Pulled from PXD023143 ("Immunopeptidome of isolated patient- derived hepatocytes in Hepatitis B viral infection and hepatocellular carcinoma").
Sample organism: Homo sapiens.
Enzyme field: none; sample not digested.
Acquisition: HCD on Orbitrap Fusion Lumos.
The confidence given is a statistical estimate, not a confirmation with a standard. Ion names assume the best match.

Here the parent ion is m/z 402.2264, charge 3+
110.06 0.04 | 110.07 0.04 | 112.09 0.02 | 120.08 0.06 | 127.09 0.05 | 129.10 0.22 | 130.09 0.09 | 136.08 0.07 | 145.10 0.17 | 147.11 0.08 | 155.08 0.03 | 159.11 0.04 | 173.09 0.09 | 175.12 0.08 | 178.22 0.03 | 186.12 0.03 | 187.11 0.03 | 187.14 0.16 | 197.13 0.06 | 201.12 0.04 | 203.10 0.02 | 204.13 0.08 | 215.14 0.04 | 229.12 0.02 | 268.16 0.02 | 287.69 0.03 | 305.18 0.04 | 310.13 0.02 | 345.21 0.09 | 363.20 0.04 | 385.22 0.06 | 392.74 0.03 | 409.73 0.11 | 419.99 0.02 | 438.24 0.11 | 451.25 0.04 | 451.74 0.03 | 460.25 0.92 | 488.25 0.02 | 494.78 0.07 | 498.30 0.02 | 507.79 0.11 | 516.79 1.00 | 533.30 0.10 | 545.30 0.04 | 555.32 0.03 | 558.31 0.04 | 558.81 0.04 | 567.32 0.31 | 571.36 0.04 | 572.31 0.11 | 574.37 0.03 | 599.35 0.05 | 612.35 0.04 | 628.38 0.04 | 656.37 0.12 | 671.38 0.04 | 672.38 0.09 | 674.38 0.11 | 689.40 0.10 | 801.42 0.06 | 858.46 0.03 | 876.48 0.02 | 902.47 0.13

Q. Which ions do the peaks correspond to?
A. 175.12: y1 +R | 363.20: y3 +TS | 533.30: y5 +GI | 345.21: y6(2+) +R | 409.73: y7(2+) +E | 460.25: y8(2+) +T | 516.79: y9(2+) +I | 567.32: y10(2+) +T | 173.09: b2 +AT | 801.42: y7-17 | 902.47: y8-17 | 451.25: y8-18(2+) | 451.74: y8-17(2+) | 507.79: y9-18(2+) | 558.31: y10-18(2+) | 155.08: b2-18 | 268.16: b3-18 | 145.10: a2 | 187.14: TI-28 internal | 197.13: TI-18 internal | 215.14: TI internal | 112.09: Imm-R-17 | 558.81: y10-18(2+) isotope

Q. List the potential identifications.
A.
  ATITERGITSR - 0.99

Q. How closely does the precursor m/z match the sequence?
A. Since the calculated m/z is 402.2263, the error works out to +0.2 ppm.